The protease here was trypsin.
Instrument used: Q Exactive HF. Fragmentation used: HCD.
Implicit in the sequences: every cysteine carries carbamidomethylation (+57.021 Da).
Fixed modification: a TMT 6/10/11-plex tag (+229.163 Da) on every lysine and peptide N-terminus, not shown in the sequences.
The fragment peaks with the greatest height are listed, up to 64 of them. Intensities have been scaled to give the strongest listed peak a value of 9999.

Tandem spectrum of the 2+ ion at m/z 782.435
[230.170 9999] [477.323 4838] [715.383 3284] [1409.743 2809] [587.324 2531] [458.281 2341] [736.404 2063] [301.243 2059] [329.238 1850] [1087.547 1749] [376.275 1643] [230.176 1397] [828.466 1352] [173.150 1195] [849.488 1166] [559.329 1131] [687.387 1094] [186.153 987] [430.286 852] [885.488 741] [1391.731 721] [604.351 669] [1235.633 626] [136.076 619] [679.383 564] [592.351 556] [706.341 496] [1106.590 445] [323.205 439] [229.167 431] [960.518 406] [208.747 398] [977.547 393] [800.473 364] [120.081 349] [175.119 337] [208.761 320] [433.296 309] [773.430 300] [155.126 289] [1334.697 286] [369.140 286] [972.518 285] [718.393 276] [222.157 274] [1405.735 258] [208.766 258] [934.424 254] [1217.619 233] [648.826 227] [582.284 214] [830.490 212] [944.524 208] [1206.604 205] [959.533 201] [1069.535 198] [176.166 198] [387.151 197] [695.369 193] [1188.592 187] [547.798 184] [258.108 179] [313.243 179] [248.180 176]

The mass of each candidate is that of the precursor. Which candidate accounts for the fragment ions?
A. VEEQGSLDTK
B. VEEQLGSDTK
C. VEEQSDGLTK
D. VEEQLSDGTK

Candidate B.

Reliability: very strong, 99%
Fragment annotation: y1 = 376.275, y2 = 477.323, y3 = 592.351, y4 = 679.383, y5 = 736.404, y6 = 849.488, y7 = 977.547, y8 = 1106.590, y9 = 1235.633, b1 = 329.238, b2 = 458.281, b3 = 587.324, b4 = 715.383, b5 = 828.466, b6 = 885.488, b7 = 972.518, b8 = 1087.547, b9 = 1188.592, y5-H2O = 718.393, y7-H2O = 959.533, y7-NH3 = 960.518, y9-H2O = 1217.619, b8-H2O = 1069.535, a1 = 301.243, a2 = 430.286, a3 = 559.329, a4 = 687.387, a5 = 800.473, a7 = 944.524, precursor-H2O^2+ = 773.430, int EQ = 258.108, int EEQ-H2O = 369.140, int EEQ = 387.151, tag ion = 230.170